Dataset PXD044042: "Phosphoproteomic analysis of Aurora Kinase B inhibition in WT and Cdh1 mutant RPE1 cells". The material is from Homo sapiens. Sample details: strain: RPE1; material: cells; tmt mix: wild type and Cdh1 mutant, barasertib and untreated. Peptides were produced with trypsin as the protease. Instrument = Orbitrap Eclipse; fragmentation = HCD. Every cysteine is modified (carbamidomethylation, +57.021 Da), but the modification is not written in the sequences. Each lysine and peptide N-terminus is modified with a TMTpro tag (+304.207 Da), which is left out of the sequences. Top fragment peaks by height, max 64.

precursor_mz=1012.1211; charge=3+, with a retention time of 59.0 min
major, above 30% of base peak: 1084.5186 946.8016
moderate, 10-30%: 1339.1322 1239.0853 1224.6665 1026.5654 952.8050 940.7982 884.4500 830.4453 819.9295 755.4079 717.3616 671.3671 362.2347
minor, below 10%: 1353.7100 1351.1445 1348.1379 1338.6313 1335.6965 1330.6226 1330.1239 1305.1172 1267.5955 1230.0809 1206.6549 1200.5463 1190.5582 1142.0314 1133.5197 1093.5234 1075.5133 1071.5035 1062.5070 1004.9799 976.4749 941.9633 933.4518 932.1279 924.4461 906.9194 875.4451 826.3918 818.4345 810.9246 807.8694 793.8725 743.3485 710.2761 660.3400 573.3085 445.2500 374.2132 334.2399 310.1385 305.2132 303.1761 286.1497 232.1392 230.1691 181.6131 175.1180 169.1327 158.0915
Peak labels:
175.12,y1 +R
232.14,y2 +G
303.18,y3 +A
374.21,y4 +A
445.25,y5 +A
573.31,y7 +GA
660.34,y8 +S
717.36,y9 +G
830.45,y10 +L
1026.57,y12 +PV
1224.67,y14 +PT
1353.71,y15 +E
755.41,y16 2+ +R
819.93,y17 2+ +E
884.45,y18 2+ +E
941.96,y19 2+ +D
362.23,b1 +G
671.37,b4 +PPD
818.43,b5 +F
158.09,y1-NH3
286.15,y3-NH3
1206.65,y14-H2O
1335.70,y15-H2O
810.92,y17-H2O 2+
875.45,y18-H2O 2+
933.45,y19-NH3 2+
976.47,y20-H3PO4 2+
334.24,a1
310.14,internal PPD
305.21,cleaved tag
Putative IDs:
#1 GPPDFS[Phospho]S[Phospho]DEEREPTPVLGSGAAAAGR | secure
Explained intensity: 43% | Backbone bonds with an ion: 19 of 25 | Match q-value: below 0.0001